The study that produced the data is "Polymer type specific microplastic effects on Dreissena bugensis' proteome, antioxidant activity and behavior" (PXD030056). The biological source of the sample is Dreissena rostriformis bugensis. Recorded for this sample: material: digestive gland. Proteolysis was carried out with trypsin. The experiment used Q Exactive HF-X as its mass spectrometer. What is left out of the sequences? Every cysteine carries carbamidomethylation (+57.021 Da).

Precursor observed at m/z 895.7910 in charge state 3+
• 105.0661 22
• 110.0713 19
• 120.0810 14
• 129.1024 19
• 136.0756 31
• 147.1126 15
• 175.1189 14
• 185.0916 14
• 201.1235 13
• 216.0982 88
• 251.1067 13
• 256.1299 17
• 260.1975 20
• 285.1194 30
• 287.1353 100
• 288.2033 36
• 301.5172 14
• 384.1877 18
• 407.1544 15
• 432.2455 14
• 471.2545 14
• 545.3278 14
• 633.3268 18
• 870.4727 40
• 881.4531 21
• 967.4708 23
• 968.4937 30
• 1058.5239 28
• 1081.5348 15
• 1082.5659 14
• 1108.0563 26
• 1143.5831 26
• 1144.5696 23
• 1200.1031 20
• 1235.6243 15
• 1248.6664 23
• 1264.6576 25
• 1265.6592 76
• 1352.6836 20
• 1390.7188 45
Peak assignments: 147.1126: y1 +K | 260.1975: y2 +L | 432.2455: y4 +GD | 545.3278: y5 +L | 1248.6664: y11 | 870.4727: y15(2+) | 1058.5239: y18(2+) +TCD | 1108.0563: y19(2+) +V | 1143.5831: y20(2+) +A | 1200.1031: y21(2+) +L | 1235.6243: y22(2+) +A | 216.0982: b2 +SQ | 287.1353: b3 +A | 471.2545: b5 +LA | 129.1024: y1-H2O | 201.1235: internal VT | 110.0713: imm. H | 120.0810: imm. F
Call: SQALAVTCDPEHKFELSVQLGDLK
Probability correct: 90%
Elemental formula: C117H189N31O39S
Precursor error: +1.2 ppm
Share of listed intensity explained: 49%
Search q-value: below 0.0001